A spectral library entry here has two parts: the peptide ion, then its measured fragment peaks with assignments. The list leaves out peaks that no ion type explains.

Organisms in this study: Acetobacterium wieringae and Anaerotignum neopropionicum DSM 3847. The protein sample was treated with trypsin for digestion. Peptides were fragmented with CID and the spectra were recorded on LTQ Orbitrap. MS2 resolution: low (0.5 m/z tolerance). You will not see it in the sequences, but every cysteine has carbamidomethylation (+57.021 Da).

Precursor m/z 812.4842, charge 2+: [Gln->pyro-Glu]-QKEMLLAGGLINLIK
m/z=898.7 rel_int=100 ion=y9+
m/z=1011.5 rel_int=90 ion=y10+
m/z=797.3 rel_int=50 ion=b7+
m/z=827.4 rel_int=39 ion=y8+
m/z=1012.7 rel_int=34 ion=y10+ iso1
m/z=770.5 rel_int=33 ion=y7+
m/z=726.4 rel_int=31 ion=b6+
m/z=899.5 rel_int=30 ion=y9+ iso1
m/z=698.3 rel_int=22 ion=a6+
m/z=600.6 rel_int=17 ion=y5+
m/z=1124.8 rel_int=15 ion=y11+
m/z=803.6 rel_int=14 ion=parent-H2O++
m/z=613.3 rel_int=14 ion=b5+
m/z=1478.1 rel_int=11 ion=b14+
m/z=727.3 rel_int=9 ion=b6+ iso1
m/z=683.9 rel_int=9 ion=y13-H2O++
m/z=854.4 rel_int=9 ion=b8+
m/z=682.9 rel_int=8 ion=b13++
m/z=487.4 rel_int=7 ion=y4+
m/z=911.5 rel_int=7 ion=b9+
m/z=1137.5 rel_int=7 ion=b11+
m/z=585.3 rel_int=7 ion=a5+
m/z=500.2 rel_int=7 ion=b4+
m/z=893.6 rel_int=6 ion=b9-H2O+
m/z=351.2 rel_int=5 ion=b3-H2O+
m/z=798.5 rel_int=5 ion=b7+ iso1
m/z=771.6 rel_int=5 ion=y7+ iso1
m/z=1255.9 rel_int=4 ion=y12+
m/z=369.3 rel_int=4 ion=b3+
Probability correct: 0.99

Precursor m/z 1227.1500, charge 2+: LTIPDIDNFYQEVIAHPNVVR
m/z=584.5 rel_int=100 ion=y5+
m/z=792.5 rel_int=89 ion=y7+
m/z=1869.9 rel_int=85 ion=b16+
m/z=1063.5 rel_int=84 ion=y18++
m/z=721.4 rel_int=69 ion=y6+
m/z=905.5 rel_int=61 ion=y8+
m/z=1870.9 rel_int=59 ion=b16+ iso1
m/z=957.7 rel_int=54 ion=y16++
m/z=1685.7 rel_int=36 ion=y14+
m/z=1424.8 rel_int=32 ion=y12+
m/z=585.5 rel_int=27 ion=y5+ iso1
m/z=722.5 rel_int=22 ion=y6+ iso1
m/z=1425.8 rel_int=20 ion=y12+ iso1
m/z=1004.6 rel_int=20 ion=y9+
m/z=1801.0 rel_int=15 ion=y15+
m/z=906.7 rel_int=12 ion=y8+ iso1
m/z=1571.8 rel_int=12 ion=y13+
m/z=1853.0 rel_int=12 ion=b16-H2O+ iso1
m/z=1174.6 rel_int=12 ion=b10-H2O+
m/z=1801.9 rel_int=12 ion=y15+ iso1
m/z=1714.9 rel_int=10 ion=b15-H2O+
m/z=1852.0 rel_int=10 ion=b16-H2O+
m/z=793.4 rel_int=10 ion=y7+ iso1
m/z=1261.6 rel_int=10 ion=y11+
m/z=843.4 rel_int=9 ion=y14++
m/z=1005.7 rel_int=8 ion=y9+ iso1
m/z=1011.7 rel_int=6 ion=b9-H2O+
m/z=768.4 rel_int=5 ion=b7+
Probability correct: 0.99

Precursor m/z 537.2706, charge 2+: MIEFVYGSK
m/z=829.5 rel_int=100 ion=y7+
m/z=217.0 rel_int=29 ion=a2+ or y2-NH3+
m/z=700.4 rel_int=28 ion=y6+
m/z=373.9 rel_int=22 ion=b3+
m/z=528.1 rel_int=19 ion=parent-H2O++
m/z=245.1 rel_int=19 ion=b2+
m/z=454.3 rel_int=15 ion=y4+
m/z=620.1 rel_int=11 ion=b5+
m/z=553.1 rel_int=9 ion=y5+
m/z=830.5 rel_int=7 ion=y7+ iso1
m/z=701.4 rel_int=6 ion=y6+ iso1
m/z=234.0 rel_int=5 ion=y2+
Probability correct: 0.99

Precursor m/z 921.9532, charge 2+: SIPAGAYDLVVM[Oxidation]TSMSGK
m/z=821.9 rel_int=100 ion=y16++
m/z=856.4 rel_int=7 ion=y8+
m/z=813.0 rel_int=6 ion=y16-H2O++
m/z=955.6 rel_int=4 ion=y9+
m/z=1183.6 rel_int=3 ion=y11+
m/z=610.4 rel_int=3 ion=y6+
Probability correct: 0.99